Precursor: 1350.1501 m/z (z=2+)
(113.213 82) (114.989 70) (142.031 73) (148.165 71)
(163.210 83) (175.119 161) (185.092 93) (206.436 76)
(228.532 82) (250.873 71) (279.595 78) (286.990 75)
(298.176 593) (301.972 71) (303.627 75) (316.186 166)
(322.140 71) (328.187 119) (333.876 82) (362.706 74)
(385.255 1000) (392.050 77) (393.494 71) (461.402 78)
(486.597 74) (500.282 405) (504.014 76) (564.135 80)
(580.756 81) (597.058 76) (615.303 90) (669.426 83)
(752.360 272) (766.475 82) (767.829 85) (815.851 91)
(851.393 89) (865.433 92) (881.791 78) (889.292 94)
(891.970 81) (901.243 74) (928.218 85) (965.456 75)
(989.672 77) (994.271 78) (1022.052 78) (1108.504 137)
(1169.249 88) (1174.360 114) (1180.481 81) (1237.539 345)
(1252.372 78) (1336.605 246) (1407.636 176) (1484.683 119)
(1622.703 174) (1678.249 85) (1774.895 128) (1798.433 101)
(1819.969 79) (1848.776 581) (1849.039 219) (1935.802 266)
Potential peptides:
1. TTLVDSFSPESQAVEENIHDDPIR (confidence 0.90)
Mods: none
Calculated monoisotopic mass: 2698.2722 Da
Precursor error: +5.0 ppm
Explained intensity: 33%
Protein match: T-cell receptor-associated transmembrane adapter 1 (TRAT1, Q6PIZ9)
Residues: 150-173
Measured neutral mass: 2698.286 Da
Residues the ladder does not order: T1-L3, V4-I18, P22-I23
Ions assigned:
(113.213 82) [unassigned] (114.989 70) [unassigned] (142.031 73) [unassigned] (148.165 71) [unassigned]
(163.210 83) [unassigned] (175.119 161) [y1] (185.092 93) [b2-H2O] (206.436 76) [unassigned]
(228.532 82) [unassigned] (250.873 71) [unassigned] (279.595 78) [unassigned] (286.990 75) [unassigned]
(298.176 593) [b3-H2O] (301.972 71) [unassigned] (303.627 75) [unassigned] (316.186 166) [b3]
(322.140 71) [int(SFS)] (328.187 119) [int(LVD)] (333.876 82) [unassigned] (362.706 74) [unassigned]
(385.255 1000) [y3] (392.050 77) [unassigned] (393.494 71) [unassigned] (461.402 78) [unassigned]
(486.597 74) [unassigned] (500.282 405) [y4] (504.014 76) [unassigned] (564.135 80) [unassigned]
(580.756 81) [unassigned] (597.058 76) [unassigned] (615.303 90) [y5] (669.426 83) [unassigned]
(752.360 272) [y6] (766.475 82) [unassigned] (767.829 85) [unassigned] (815.851 91) [unassigned]
(851.393 89) [unassigned] (865.433 92) [unassigned] (881.791 78) [unassigned] (889.292 94) [unassigned]
(891.970 81) [unassigned] (901.243 74) [unassigned] (928.218 85) [unassigned] (965.456 75) [unassigned]
(989.672 77) [unassigned] (994.271 78) [unassigned] (1022.052 78) [unassigned] (1108.504 137) [unassigned]
(1169.249 88) [unassigned] (1174.360 114) [unassigned] (1180.481 81) [unassigned] (1237.539 345) [unassigned]
(1252.372 78) [unassigned] (1336.605 246) [unassigned] (1407.636 176) [unassigned] (1484.683 119) [unassigned]
(1622.703 174) [unassigned] (1678.249 85) [unassigned] (1774.895 128) [unassigned] (1798.433 101) [unassigned]
(1819.969 79) [unassigned] (1848.776 581) [unassigned] (1849.039 219) [unassigned] (1935.802 266) [unassigned]

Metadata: Taxon: Homo sapiens. Proteolysis was carried out with trypsin. Fragmentation type: HCD.